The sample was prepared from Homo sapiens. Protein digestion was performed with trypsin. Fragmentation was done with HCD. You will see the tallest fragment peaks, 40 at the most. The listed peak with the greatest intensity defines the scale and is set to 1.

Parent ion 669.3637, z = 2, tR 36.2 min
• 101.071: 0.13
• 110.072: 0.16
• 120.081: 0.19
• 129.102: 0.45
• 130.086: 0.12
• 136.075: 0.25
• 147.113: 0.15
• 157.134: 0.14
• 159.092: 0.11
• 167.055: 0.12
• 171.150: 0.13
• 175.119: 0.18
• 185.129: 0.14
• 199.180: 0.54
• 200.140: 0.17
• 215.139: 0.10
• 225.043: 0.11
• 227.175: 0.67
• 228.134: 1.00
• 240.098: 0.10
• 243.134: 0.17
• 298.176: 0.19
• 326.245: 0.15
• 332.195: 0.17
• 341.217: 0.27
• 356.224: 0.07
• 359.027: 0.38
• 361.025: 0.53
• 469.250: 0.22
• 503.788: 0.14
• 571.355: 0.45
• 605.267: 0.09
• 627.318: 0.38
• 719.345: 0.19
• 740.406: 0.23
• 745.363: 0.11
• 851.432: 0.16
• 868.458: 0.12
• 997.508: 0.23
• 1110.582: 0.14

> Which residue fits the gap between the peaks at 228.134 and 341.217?
The residue mass of leucine or isoleucine (L/I) is 113.084, which matches the gap of 113.083.

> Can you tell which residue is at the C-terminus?
K = lysine.

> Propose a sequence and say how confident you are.
[Carbamyl]-AILEQISAHGQK
Estimated probability: 0.99

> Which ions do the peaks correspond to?
y1 147.11 | y3 332.20 | y4 469.25 | y6 627.32 | y7 740.41 | y8 868.46 | y9 997.51 | y10 1110.58 | b2 228.13 | b3 341.22 | y1-H2O 129.10 | y1-NH3 130.09 | y8-NH3 851.43 | a2 200.14 | Q immonium 101.07 | H immonium 110.07

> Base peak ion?
Ion b2 is the peak at m/z 228.134: the first 2 residues (AI), charge 1+.

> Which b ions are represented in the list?
b2 and b3.